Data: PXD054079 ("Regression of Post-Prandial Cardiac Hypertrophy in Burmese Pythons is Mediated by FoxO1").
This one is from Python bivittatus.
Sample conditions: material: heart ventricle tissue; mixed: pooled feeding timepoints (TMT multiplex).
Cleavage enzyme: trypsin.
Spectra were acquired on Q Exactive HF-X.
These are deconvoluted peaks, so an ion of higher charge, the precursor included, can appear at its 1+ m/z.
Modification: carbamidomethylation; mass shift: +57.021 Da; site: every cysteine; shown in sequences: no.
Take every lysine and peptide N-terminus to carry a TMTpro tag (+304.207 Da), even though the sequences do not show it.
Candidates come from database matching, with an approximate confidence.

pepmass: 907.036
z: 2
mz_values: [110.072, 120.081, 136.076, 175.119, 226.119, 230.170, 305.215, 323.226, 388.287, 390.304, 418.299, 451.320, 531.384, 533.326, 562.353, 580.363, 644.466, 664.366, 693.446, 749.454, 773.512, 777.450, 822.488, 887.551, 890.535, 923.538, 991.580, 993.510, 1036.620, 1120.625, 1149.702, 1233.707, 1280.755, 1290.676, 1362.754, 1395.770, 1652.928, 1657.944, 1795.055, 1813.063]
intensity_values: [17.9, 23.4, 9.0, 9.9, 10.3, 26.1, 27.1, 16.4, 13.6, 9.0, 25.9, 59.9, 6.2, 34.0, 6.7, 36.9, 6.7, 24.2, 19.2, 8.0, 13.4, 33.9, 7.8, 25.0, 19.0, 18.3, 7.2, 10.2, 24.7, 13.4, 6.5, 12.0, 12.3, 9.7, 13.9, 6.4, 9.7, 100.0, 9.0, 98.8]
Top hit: LDMILTELEK
Est. probability: 99%
Alternative assignments: none found
Chemical formula: C69[13C]14H143N13[15N]4O24S
Matched intensity: 62%
Organism: Python bivittatus
Neutral mass: 1812.057 Da
Matched peaks:
- 305.215: cleaved tag
- 390.304: a1
- 418.299: b1
- 451.320: y1
- 533.326: b2
- 562.353: y2-H2O
- 580.363: y2
- 664.366: b3
- 693.446: y3
- 749.454: a4
- 777.450: b4
- 822.488: y4
- 890.535: b5
- 923.538: y5
- 991.580: b6
- 1036.620: y6
- 1120.625: b7
- 1149.702: y7
- 1233.707: b8
- 1280.755: y8
- 1362.754: b9
- 1395.770: y9
- 1813.063: precursor